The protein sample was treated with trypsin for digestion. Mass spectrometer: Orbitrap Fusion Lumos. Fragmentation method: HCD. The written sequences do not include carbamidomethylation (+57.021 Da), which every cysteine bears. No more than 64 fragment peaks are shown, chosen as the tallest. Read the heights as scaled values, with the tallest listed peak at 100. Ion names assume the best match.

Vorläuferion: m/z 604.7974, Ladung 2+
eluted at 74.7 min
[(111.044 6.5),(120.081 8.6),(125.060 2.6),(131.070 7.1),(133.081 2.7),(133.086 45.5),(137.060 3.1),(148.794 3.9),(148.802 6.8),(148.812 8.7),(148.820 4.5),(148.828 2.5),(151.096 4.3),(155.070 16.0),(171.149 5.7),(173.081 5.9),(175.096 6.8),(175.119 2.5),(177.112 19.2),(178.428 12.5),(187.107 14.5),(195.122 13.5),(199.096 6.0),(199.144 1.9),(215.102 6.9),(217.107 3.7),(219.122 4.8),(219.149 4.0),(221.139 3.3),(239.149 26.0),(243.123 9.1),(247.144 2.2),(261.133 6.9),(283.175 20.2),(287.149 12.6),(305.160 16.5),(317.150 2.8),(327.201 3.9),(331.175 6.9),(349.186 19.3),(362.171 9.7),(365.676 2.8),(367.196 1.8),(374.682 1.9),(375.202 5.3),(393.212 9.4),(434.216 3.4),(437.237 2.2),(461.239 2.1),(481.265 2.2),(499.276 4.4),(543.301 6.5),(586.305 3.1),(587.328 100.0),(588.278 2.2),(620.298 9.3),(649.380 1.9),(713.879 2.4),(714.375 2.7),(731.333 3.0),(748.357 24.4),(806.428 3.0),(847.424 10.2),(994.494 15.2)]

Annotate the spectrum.
  120.081 imm. F
  175.119 y1
  187.107 a2
  215.102 b2
  362.171 b3
  374.682 y5++
  434.216 y3
  461.239 b4
  620.298 y4
  731.333 y5-NH3
  748.357 y5
  847.424 y6
  994.494 y7

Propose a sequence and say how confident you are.
DVFVQWMQR [secure]

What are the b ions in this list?
b2, b3 and b4.

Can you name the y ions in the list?
y1, y3, y4, y5, y6 and y7.